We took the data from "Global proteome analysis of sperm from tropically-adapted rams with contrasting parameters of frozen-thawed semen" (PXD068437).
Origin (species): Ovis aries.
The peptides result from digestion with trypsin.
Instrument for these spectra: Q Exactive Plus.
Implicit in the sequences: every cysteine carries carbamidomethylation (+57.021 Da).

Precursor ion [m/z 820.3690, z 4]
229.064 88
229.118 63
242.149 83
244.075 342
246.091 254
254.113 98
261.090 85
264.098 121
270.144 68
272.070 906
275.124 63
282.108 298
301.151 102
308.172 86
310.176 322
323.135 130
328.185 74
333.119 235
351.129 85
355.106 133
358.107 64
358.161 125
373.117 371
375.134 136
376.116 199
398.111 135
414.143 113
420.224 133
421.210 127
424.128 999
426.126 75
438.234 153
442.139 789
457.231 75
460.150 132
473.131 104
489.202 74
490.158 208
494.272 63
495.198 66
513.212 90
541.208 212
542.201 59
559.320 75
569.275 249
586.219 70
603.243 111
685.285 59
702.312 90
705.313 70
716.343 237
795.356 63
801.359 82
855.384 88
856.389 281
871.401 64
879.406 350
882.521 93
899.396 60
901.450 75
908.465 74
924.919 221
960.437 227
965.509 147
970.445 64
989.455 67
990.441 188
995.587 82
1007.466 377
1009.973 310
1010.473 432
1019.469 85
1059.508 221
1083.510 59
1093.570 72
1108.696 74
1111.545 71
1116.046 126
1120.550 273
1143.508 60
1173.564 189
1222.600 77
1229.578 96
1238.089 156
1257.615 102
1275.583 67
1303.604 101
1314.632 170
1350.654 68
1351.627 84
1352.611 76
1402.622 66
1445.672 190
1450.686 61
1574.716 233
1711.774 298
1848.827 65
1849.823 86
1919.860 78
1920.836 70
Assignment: (pyro)-QCTSVNMEDLVVAHHEMGHIQYFMQYK
Reliability: near certain
Error: +0.5 ppm
Bonds covered: 23 of 26
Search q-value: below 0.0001
Order not shown by the fragments: Q1-C2, V5-N6, Y26-K27
Labelled peaks:
internal-DL	229.118
internal-IQ	242.149
a(2)	244.075
internal-NM	246.091
internal-ME	261.090
b(2)	272.070
internal-HH	275.124
internal-SVN	301.151
internal-VAH	308.172
y(2)	310.176
internal-DLV	328.185
b(3)-H2O	355.106
internal-MED-H2O	358.107
internal-EDL	358.161
b(3)	373.117
internal-NME	375.134
internal-MED	376.116
y(3)-H2O	420.224
y(3)-NH3	421.210
y(3)	438.234
b(4)-H2O	442.139
internal-EDLV	457.231
b(4)	460.150
internal-MEDL	489.202
internal-NMED	490.158
b(5)-H2O	541.208
y(4)	569.275
y(5)	716.343
y(13)(2+)	856.389
y(6)	879.406
y(14)(2+)	924.919
y(15)(2+)	960.437
b(25)(3+)	990.441
y(7)	1007.466
y(16)(2+)	1009.973
y(16)(2+) isotope	1010.473
y(17)(2+)	1059.508
y(18)(2+)	1116.046
y(8)	1120.550
y(19)(2+)	1173.564
y(20)-NH3(2+)	1229.578
y(20)(2+)	1238.089
y(9)	1257.615
y(21)(2+)	1303.604
y(10)	1314.632
y(22)-H2O(2+)	1351.627
y(11)	1445.672
y(12)	1574.716
y(13)	1711.774
y(14)	1848.827
y(14) isotope	1849.823
y(15)	1919.860